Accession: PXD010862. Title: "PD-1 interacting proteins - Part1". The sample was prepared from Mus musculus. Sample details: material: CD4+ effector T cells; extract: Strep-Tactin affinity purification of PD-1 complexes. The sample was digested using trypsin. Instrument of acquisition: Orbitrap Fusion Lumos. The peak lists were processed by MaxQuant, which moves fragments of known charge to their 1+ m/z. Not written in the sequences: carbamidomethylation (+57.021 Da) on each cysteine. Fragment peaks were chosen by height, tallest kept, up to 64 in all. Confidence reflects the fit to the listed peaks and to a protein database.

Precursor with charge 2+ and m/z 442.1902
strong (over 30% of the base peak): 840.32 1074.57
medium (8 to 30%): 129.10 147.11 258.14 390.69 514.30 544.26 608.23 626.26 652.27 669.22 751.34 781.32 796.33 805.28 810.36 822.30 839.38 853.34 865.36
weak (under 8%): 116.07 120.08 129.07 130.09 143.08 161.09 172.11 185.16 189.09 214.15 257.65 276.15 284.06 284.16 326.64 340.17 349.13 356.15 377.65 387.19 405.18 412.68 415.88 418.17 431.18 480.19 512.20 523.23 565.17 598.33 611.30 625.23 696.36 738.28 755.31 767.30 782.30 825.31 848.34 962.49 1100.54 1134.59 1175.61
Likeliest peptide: GALALEEK plus an iron(III) ion in place of three protons (+52.911 Da), site not determined
Assignment confidence: 0.25
Could also be: something else 0.75
Neutral mass: 882.366 Da
Interpreted peaks:
129.07: b2
129.10: y1-H2O
130.09: y1-NH3
147.11: y1
214.15: a3
258.14: y2-H2O
276.15: y2
608.23: b6
755.31: y6